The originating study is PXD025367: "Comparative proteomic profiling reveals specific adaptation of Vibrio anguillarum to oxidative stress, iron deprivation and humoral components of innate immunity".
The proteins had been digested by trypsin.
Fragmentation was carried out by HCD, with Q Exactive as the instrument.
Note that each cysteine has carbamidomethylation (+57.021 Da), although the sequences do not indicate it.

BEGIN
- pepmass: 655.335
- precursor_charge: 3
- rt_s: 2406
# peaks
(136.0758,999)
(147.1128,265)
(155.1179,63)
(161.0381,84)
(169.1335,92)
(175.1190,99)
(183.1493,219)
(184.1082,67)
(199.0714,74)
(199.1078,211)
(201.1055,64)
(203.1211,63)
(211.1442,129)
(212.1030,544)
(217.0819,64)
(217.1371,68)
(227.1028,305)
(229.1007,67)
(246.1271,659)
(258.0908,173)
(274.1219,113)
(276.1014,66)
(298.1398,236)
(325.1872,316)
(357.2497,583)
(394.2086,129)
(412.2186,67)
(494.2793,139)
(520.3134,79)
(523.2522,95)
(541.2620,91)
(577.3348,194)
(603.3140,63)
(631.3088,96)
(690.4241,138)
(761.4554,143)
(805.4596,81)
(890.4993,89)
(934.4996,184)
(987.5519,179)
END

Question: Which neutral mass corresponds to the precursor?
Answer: It comes to 1962.983 Da, via (m/z − 1.00728) × 3.

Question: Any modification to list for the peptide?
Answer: No, none.

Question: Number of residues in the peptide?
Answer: Residue count: 17.

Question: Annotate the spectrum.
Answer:
- y1, 147.1128
- y3, 357.2497
- y4, 520.3134
- y5, 577.3348
- y6, 690.4241
- y7, 761.4554
- y8, 890.4993
- y9, 987.5519
- y9^2, 494.2793
- b2, 274.1219
- a2, 246.1271
- internal IP-CO, 183.1493
- internal PN-CO, 184.1082
- internal SE-H2O, 199.0714
- internal PE-CO, 199.1078
- internal IP, 211.1442
- internal PN, 212.1030
- internal SE, 217.0819
- internal PE, 227.1028
- internal PEA, 298.1398
- internal IPN, 325.1872
- internal PNLS, 412.2186
- internal PNLSE, 541.2620
- internal PEAIGY, 631.3088
- imm Y, 136.0758

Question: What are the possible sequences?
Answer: CIPNLSEYPEAIGYPIK
Match probability: 99%